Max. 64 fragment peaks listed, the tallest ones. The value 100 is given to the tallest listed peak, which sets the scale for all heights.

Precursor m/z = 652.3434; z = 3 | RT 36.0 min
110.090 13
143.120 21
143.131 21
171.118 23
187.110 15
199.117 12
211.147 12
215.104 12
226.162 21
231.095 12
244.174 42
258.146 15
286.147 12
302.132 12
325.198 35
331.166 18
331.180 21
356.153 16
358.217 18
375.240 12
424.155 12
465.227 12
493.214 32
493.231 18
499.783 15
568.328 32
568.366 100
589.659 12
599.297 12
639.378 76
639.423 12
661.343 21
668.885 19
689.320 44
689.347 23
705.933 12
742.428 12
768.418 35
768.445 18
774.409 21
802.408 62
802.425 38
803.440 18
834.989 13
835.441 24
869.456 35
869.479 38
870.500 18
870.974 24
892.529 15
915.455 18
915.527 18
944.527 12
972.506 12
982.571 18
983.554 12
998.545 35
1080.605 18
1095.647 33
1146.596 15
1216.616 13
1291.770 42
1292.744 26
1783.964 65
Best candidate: DVAWFANAPHKELTVEK (very likely)
Mods: none
Molecular formula: C90H135N23O26
Theoretical neutral mass: 1953.9949 Da
Mass error: +6.9 ppm
Share of listed intensity explained: 12%
Cleavages seen: 7 of 16
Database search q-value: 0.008
Matched peaks: 187.110 = a2 | 215.104 = b2 | 258.146 = a3 | 286.147 = b3 | 375.240 = y3 | 668.885 = y12²⁺ | 742.428 = y13²⁺ | 835.441 = y14²⁺ | 870.974 = y15²⁺ | 972.506 = b9 | 983.554 = y8 | 1080.605 = y9

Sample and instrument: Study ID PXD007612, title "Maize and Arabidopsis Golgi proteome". The study's record names Arabidopsis thaliana and Zea mays. Sucrose-gradient flotation centrifugation of membranes, optional free-flow electrophoresis fractionation, acetone precipitation, overnight trypsin digestion; nanoLC on C18 ChromXP trap and analytical columns (120 min) coupled to a TripleTOF 5600 plus. Protein cleavage by trypsin. MS instrument: TripleTOF 5600.